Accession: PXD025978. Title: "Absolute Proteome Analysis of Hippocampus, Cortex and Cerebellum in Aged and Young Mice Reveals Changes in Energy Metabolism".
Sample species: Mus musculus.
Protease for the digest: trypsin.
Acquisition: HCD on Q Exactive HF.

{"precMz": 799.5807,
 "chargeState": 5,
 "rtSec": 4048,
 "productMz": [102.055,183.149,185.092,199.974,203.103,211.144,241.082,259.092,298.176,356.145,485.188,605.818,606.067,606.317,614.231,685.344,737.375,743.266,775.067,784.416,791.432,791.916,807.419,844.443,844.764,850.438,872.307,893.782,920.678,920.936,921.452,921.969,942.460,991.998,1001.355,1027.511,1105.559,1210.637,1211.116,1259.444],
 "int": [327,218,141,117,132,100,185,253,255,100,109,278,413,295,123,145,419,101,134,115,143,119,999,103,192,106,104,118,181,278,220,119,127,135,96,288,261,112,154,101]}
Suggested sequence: TTIPEEEEEEEEEPIGVAVEEERFHQQGAPRASNK (tentative, 60%); else something else (tentative, 40%)
Identified fragments: {"immonium E": 102.055, "int(IP-CO)": 183.149, "b2-H2O": 185.092, "b2": 203.103, "int(IP)": 211.144, "int(EE-H2O)": 241.082, "int(EE)": 259.092, "b3-H2O": 298.176, "int(PEE)": 356.145, "int(PEEE)": 485.188, "int(PEEEE)": 614.231, "y18+++": 685.344, "y20+++": 737.375, "y21+++": 775.067, "y22+++": 807.419, "y23+++": 850.438, "y16++": 942.460, "y17++": 991.998, "y18++": 1027.511, "y20++": 1105.559, "y22++": 1210.637}